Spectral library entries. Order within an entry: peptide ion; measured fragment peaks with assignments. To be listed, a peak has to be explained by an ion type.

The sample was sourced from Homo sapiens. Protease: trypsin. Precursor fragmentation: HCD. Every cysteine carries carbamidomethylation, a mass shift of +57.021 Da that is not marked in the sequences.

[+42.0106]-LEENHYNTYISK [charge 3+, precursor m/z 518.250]
Masse 110.072 Int. 21 Imm-H; Masse 128.108 Int. 100 a1; Masse 129.103 Int. 44 y1-H2O; Masse 130.087 Int. 17 y1-NH3;
Masse 136.076 Int. 65 Imm-Y; Masse 147.113 Int. 23 y1; Masse 216.135 Int. 15 y2-H2O; Masse 234.146 Int. 48 y2;
Masse 252.110 Int. 4 NH internal; Masse 257.150 Int. 16 a2; Masse 267.135 Int. 8 b2-H2O; Masse 285.146 Int. 10 b2;
Masse 333.150 Int. 3 b5++; Masse 347.230 Int. 15 y3; Masse 363.140 Int. 10 ENH-H2O internal; Masse 379.163 Int. 11 YNT internal;
Masse 381.155 Int. 3 ENH internal; Masse 513.255 Int. 10 y8++; Masse 611.343 Int. 7 y5; Masse 625.799 Int. 4 y10-H2O++;
Masse 665.297 Int. 7 b5; Masse 690.322 Int. 12 y11-H2O++; Masse 699.325 Int. 4 y11++; Masse 725.385 Int. 13 y6
Reliability: 0.99

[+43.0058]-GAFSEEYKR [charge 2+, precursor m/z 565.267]
Masse 120.081 Int. 89 Imm-F; Masse 136.076 Int. 1 Imm-Y; Masse 144.077 Int. 6 a2; Masse 172.072 Int. 17 b2;
Masse 175.119 Int. 22 y1; Masse 189.087 Int. 2 SE-CO internal; Masse 191.118 Int. 7 AF-CO internal; Masse 199.071 Int. 2 SE-H2O internal;
Masse 207.113 Int. 5 FS-CO internal; Masse 217.082 Int. 4 SE internal; Masse 217.096 Int. 2 FS-H2O internal; Masse 219.113 Int. 2 AF internal;
Masse 235.108 Int. 6 FS internal; Masse 259.093 Int. 2 EE internal; Masse 286.187 Int. 3 y2-NH3; Masse 291.145 Int. 5 a3;
Masse 292.167 Int. 2 YK internal; Masse 303.214 Int. 6 y2; Masse 319.140 Int. 8 b3; Masse 346.124 Int. 3 SEE internal;
Masse 353.680 Int. 4 y5-H2O++; Masse 362.686 Int. 2 y5++; Masse 388.163 Int. 2 b4-H2O; Masse 397.195 Int. 2 y6-H2O++;
Masse 406.175 Int. 2 b4; Masse 406.200 Int. 14 y6++; Masse 449.253 Int. 2 y3-NH3; Masse 466.277 Int. 16 y3;
Masse 470.730 Int. 4 y7-H2O++; Masse 479.735 Int. 14 y7++; Masse 506.250 Int. 2 y8-H2O++; Masse 515.254 Int. 3 y8++;
Masse 556.755 Int. 2 precursor-NH3++; Masse 577.309 Int. 2 y4-H2O; Masse 595.319 Int. 28 y4; Masse 706.352 Int. 4 y5-H2O;
Masse 707.343 Int. 2 y5-NH3; Masse 724.362 Int. 33 y5; Masse 793.383 Int. 7 y6-H2O; Masse 794.368 Int. 6 y6-NH3;
Masse 811.394 Int. 100 y6; Masse 940.450 Int. 3 y7-H2O; Masse 941.437 Int. 2 y7-NH3; Masse 958.462 Int. 26 y7;
Masse 1029.500 Int. 4 y8
Reliability: 0.99